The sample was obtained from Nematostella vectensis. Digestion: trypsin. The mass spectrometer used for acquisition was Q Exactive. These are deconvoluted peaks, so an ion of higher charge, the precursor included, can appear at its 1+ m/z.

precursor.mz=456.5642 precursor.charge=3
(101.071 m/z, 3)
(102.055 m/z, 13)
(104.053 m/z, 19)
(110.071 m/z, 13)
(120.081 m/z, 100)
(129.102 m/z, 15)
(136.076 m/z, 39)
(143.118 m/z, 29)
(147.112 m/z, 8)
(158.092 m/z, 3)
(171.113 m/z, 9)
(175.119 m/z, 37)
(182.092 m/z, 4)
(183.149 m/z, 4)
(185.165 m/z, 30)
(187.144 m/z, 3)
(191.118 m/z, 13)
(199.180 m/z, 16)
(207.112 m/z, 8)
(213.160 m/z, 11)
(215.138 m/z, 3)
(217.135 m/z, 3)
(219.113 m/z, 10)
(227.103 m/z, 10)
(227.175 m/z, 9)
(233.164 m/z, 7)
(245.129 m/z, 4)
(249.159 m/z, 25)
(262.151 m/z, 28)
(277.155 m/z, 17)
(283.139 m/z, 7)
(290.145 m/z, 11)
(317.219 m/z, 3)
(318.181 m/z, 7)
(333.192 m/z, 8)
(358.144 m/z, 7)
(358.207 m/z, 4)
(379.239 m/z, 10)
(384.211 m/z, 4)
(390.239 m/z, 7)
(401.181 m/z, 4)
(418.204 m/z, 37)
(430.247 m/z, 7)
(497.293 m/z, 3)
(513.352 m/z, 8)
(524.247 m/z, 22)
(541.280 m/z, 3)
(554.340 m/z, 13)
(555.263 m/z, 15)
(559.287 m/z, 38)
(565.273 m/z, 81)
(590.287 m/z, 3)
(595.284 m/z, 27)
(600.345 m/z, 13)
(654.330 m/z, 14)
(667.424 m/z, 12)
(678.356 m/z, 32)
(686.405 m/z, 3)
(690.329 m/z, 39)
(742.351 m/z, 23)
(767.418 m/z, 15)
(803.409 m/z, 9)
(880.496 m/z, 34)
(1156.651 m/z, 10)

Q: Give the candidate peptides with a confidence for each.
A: KGFPEMLFQDR, probability 99%

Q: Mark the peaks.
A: imm Q = 101.071, imm E = 102.055, imm M = 104.053, imm F = 120.081, y_1-NH3 = 158.092, y_1 = 175.119, b_4-NH3++ = 207.112, FP-CO internal = 217.135, PE internal = 227.103, FP internal = 245.129, y_4++ = 283.139, y_2 = 290.145, b_3 = 333.192, PEM internal = 358.144, y_3-NH3 = 401.181, y_3 = 418.204, b_4 = 430.247, b_5-H2O = 541.280, b_5 = 559.287, y_4 = 565.273, y_5 = 678.356, b_6 = 690.329, b_7 = 803.409